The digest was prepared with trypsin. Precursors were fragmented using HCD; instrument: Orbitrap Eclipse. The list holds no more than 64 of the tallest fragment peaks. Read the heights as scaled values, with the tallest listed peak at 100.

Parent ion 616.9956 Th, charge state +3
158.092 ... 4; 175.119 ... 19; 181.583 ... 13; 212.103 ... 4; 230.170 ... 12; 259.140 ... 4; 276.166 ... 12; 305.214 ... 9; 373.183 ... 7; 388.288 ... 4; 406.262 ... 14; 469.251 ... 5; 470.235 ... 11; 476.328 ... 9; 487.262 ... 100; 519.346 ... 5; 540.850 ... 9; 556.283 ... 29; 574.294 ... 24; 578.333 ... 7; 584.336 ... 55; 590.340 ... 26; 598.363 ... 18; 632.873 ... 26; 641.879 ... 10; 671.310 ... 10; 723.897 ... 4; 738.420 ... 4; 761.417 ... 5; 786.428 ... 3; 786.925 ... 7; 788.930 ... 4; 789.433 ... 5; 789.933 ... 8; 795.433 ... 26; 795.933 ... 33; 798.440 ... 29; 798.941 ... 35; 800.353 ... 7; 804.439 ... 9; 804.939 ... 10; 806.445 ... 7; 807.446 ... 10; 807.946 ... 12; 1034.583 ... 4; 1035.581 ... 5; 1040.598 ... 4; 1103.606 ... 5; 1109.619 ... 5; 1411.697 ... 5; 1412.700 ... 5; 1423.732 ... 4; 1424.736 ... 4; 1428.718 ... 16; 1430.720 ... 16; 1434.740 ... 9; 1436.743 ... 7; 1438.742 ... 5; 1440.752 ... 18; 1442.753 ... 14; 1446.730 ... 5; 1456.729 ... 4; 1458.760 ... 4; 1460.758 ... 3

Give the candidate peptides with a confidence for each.
[TMTpro]-TIK[TMTpro]EDS[Phospho]PNTR
Conf.: very high, 99%

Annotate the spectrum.
y(1)-NH3: 158.092
y(1): 175.119
int PN: 212.103
y(2)-NH3: 259.140
y(2): 276.166
tag ion: 305.214
y(3)-NH3: 373.183
b(1): 406.262
y(4)-H2O: 469.251
y(4)-NH3: 470.235
b(3)++: 476.328
y(4): 487.262
b(2): 519.346
b(4)++: 540.850
y(5)-H3PO4: 556.283
p-H3PO4+++: 584.336
b(5)++: 598.363
b(6)-H3PO4++: 632.873
y(6)-H3PO4: 671.310
b(8)-H3PO4++: 738.420
y(7)-H3PO4: 800.353
b(7)-NH3: 1442.753

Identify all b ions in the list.
b1, b2, b3, b4 and b5.

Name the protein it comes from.
FHA domain-containing protein (PF3D7_1419000, Q8ILR0), residues 653 to 662.

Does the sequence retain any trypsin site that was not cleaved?
1; cleavage was missed after K3.

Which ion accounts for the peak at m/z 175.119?
That's y(1) at m/z 175.119, in other words the last residue (R), charge 1+.